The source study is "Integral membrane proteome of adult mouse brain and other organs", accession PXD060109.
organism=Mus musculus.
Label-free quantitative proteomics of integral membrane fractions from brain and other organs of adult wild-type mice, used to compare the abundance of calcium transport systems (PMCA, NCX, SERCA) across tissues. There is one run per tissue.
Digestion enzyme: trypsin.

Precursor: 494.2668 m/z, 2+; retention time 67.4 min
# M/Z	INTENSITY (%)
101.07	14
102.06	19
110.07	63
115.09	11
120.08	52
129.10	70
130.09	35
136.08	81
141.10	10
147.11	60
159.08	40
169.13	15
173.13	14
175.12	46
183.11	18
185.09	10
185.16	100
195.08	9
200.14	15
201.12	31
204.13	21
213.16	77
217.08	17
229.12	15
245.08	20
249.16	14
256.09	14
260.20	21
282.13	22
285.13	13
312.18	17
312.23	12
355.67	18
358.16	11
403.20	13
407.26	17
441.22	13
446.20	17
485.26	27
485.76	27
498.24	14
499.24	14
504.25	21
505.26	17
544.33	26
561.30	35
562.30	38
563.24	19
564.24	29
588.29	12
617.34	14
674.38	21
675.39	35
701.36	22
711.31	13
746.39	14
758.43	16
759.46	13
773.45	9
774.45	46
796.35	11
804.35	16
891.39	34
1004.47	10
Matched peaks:
147.11: y1
260.20: y2
407.26: y3
544.33: y4
758.43: y6
129.10: y1-H2O
130.09: y1-NH3
564.24: b5-NH3
282.13: b5-H2O++
711.31: b6-NH3
355.67: b6-H2O++
101.07: a1
485.26: precursor-H2O++
485.76: precursor-NH3++
110.07: imm. H
120.08: imm. F
Call: QTDVHFLK 99%
Molecular formula: C45H70N12O13
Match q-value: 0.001
Peptide ends: one end was not made by the enzyme